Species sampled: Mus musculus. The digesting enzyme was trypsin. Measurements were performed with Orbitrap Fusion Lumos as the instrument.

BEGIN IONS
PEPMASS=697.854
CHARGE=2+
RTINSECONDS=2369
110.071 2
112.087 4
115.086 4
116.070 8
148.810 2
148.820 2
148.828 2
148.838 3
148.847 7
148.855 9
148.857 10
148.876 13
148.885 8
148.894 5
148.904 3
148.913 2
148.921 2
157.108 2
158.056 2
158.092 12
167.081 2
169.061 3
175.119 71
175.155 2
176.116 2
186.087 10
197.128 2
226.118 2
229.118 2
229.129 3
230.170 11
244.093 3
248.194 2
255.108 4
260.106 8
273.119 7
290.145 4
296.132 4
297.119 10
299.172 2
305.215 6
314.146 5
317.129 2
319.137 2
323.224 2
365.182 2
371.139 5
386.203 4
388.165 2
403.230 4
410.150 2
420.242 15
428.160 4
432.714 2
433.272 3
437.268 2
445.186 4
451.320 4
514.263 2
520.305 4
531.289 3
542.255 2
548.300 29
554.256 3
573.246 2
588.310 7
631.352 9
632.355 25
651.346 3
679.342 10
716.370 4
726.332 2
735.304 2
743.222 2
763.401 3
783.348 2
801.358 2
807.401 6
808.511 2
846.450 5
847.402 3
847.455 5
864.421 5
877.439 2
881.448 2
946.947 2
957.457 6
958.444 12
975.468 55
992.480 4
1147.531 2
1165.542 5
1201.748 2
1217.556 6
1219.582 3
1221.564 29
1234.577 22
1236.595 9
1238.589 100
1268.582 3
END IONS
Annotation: imm R-NH3 = 112.087; y1-H2O = 157.108; y1-NH3 = 158.092; y1 = 175.119; y2-NH3 = 273.119; y2 = 290.145; internal GQL = 299.172; cleaved tag = 305.215; internal QGQ = 314.146; internal MQG = 317.129; y3-NH3 = 386.203; internal QMQ = 388.165; y3 = 403.230; b1 = 420.242; internal QMQG = 445.186; y4-NH3 = 514.263; a2 = 520.305; y4 = 531.289; b2 = 548.300; y5 = 588.310; a3 = 651.346; b3 = 679.342; y6 = 716.370; b4 = 807.401; y7 = 847.402; b5 = 864.421; y8-H2O = 957.457; y8-NH3 = 958.444; y8 = 975.468; b6 = 992.480
Peptide call: (tmtpro)-DQMQGQLDR (very high, 99%)
Calculated mass: 1393.6945 Da | Cleavages seen: 8 of 8 | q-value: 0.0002 | Protein match: Pleckstrin homology domain containing, family A member 5 (Plekha5, E9Q6H8) | Residues whose order the peaks leave open: none